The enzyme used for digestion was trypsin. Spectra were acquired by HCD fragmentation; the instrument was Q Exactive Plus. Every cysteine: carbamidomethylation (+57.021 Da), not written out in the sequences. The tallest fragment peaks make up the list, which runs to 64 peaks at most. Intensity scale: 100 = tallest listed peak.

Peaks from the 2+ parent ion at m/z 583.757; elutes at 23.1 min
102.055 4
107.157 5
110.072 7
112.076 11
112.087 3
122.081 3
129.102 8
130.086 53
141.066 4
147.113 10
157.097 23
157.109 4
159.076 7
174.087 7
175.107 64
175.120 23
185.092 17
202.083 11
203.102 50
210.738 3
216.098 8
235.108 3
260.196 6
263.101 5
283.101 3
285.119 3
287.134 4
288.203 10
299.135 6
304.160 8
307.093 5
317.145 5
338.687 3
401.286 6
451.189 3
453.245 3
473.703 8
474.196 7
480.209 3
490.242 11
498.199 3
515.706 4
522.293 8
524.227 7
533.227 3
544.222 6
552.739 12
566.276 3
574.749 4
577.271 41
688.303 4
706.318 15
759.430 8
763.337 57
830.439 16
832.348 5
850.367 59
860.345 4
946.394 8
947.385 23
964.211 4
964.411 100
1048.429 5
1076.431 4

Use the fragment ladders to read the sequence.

The precursor ion at m/z 583.757 carries charge 2+, so its neutral mass is 1165.499 Da.

y ions in order from the C-terminus, measured from water plus a proton (19.018):
y1 175.120: +156.102 = R
y2 304.160: +129.040 = E
y3 490.242: +186.082 = W
y4 577.271: +87.029 = S
y5 706.318: +129.047 = E
y6 763.337: +57.019 = G
y7 850.367: +87.030 = S
y8 964.411: +114.044 = N
From: last y ion; to: whole peptide (MH+); difference: 202.10 = a gap that may be A + M, or T + T (this step gives no order)

Take a proton (1.007) as the start and read the b series from the N-terminus:
b2 203.102: +202.095 = a gap that may be A + M, or T + T (this step gives no order)
b3 317.145: +114.043 = N

What the steps support is <202.095>NSGESWER; they leave the rest open.

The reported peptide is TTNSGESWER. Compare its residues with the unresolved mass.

202.095: TT, 202.095 by calculation
The whole peptide comes to 1165.500 Da, against 1165.499 measured.

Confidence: 0.99
Peaks accounted for: immonium E (102.055), immonium R-NH3 (112.087), y1-H2O (157.109), internal NS-CO (174.087), a2 (175.107), y1 (175.120), b2-H2O (185.092), internal NS (202.083), b2 (203.102), internal TN (216.098), y2-NH3 (287.134), b3-H2O (299.135), y2 (304.160), b3 (317.145), y8-H2O^2 (473.703), y8-NH3^2 (474.196), y3 (490.242), y9-H2O^2 (524.227), y9^2 (533.227), p-H2O^2 (574.749), y4 (577.271), y5-H2O (688.303), y5 (706.318), y6 (763.337), y7-H2O (832.348), y7 (850.367), y8-H2O (946.394), y8-NH3 (947.385), y8 (964.411), y9-NH3 (1048.429)